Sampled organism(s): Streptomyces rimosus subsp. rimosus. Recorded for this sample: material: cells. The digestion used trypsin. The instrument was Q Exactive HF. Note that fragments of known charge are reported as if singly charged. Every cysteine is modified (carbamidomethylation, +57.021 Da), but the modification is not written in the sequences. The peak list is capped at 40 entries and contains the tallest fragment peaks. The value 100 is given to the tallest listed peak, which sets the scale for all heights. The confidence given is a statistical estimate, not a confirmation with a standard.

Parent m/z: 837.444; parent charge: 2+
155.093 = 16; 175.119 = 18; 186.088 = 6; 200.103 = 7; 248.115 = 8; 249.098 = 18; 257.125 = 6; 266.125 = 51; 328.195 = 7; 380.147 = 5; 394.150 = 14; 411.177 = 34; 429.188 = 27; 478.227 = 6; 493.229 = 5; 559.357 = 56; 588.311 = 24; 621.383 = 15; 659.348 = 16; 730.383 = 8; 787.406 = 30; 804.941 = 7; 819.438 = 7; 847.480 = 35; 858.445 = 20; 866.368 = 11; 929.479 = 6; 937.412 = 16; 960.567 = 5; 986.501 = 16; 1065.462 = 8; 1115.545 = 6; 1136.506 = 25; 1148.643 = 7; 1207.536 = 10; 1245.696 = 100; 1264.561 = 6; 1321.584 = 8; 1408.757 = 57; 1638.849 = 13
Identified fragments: y1 = 175.119; y5 = 621.383; y7 = 847.480; y8 = 960.567; y10 = 1148.643; y11 = 1245.696; y12 = 1408.757; b2 = 266.125; b3 = 429.188; b2-H2O = 248.115; b2-NH3 = 249.098; b3-H2O = 411.177
Proposed sequence: HQYPSTLPEPVLHR
Confidence: 0.99
Modified residues: none; Formula: C76H116N22O21; Calculated mass: 1672.8685 Da; Bond coverage: 7 of 13; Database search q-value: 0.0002; From protein: Carbamoyl-phosphate synthase L chain, ATP binding domain (SRIMR7_08375, A0ABY3YXX5); Protein positions: 242-255; Neutral mass: 1672.873 Da; Order not shown by the fragments: H1-Q2, S5-T6, P8-E9, P10-H13